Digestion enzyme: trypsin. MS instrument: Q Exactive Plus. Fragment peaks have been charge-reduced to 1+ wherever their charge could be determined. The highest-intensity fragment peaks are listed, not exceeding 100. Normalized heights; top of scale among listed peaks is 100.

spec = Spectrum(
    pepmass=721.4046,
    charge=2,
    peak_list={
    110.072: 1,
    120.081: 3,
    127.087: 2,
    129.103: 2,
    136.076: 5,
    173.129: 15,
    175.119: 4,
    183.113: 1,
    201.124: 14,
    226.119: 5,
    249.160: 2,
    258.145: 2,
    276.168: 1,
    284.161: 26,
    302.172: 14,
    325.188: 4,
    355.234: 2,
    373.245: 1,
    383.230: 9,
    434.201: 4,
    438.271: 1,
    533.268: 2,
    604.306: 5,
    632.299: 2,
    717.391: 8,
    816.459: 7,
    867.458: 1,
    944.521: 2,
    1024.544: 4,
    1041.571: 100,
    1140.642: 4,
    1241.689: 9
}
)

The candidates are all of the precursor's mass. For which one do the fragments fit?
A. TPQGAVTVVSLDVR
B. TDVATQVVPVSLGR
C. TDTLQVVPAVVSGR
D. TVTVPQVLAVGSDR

D

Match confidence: near certain, 99%
What each peak is:
173.129,a2+
175.119,y1+
183.113,b2-H2O+
201.124,b2+
226.119,PQ internal
284.161,b3-H2O+
302.172,b3+
325.188,VPQ internal
383.230,b4-H2O+
434.201,y4+
438.271,PQVL internal
533.268,y5+
604.306,y6+
717.391,y7+
816.459,y8+
944.521,y9+
1024.544,y10-NH3+
1041.571,y10+
1140.642,y11+
1241.689,y12+